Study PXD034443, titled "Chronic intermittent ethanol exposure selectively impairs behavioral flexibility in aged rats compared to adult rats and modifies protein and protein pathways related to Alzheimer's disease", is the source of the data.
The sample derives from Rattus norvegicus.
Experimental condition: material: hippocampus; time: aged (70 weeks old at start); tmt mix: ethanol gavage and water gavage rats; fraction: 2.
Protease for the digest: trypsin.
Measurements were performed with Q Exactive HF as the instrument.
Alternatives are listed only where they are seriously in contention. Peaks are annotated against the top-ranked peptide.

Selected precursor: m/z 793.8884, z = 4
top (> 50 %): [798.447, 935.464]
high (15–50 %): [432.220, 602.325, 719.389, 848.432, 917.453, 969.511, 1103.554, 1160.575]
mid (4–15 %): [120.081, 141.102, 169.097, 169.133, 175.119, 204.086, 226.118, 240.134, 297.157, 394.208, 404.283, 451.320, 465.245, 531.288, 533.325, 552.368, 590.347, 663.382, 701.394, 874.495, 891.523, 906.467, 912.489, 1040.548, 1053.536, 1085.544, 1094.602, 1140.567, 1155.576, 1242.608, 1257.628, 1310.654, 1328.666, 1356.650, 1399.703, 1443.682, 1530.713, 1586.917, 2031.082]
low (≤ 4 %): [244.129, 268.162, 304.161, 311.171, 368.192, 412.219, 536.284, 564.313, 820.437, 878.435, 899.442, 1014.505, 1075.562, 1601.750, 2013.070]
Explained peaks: 175.119 = y1+ +R; 304.161 = y2+ +E; 432.220 = y3+ +Q; 531.288 = y4+ +V; 602.325 = y5+ +A; 701.394 = y6+ +V; 798.447 = y7+ +P; 912.489 = y8+ +N; 969.511 = y9+ +G; 1040.548 = y10+ +A; 1155.576 = y11+ +D; 1242.608 = y12+ +S; 1356.650 = y13+ +N; 1443.682 = y14+ +S; 1530.713 = y15+ +S; 1601.750 = y16+ +A; 404.283 = b1+ +(tmtpro)-V; 533.325 = b2+ +E; 590.347 = b3+ +G; 719.389 = b4+ +E; 848.432 = b5+ +E; 935.464 = b6+ +S; 1103.554 = b8+ +PA; 1160.575 = b9+ +G; 1257.628 = b10+ +P; 1328.666 = b11+ +A; 1399.703 = b12+ +A; 917.453 = b6-H2O+; 1014.505 = b7-H2O+; 1085.544 = b8-H2O+; 1310.654 = b11-H2O+; 820.437 = a5+; 1075.562 = a8+; 141.102 = internal PA-CO; 169.097 = internal PA; 226.118 = internal PAG; 240.134 = internal PAA; 244.129 = internal AAT; 297.157 = internal AGPA; 311.171 = internal NPV; 368.192 = internal GNPV; 394.208 = internal PAGPA; 412.219 = internal PAAAT; 465.245 = internal PAGPAA
Possible peptides:
  (tmtpro)-VEGEESPAGPAAATASSNSDAGNPVAVQER (prob. 99%)
Mods: a TMTpro tag on the N-terminus | Monoisotopic mass: 3171.5241 Da | Explained intensity: 83% | Cleavages seen: 27 of 29 | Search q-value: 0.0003 | Residues the ladder does not order: P7-A8, A13-T14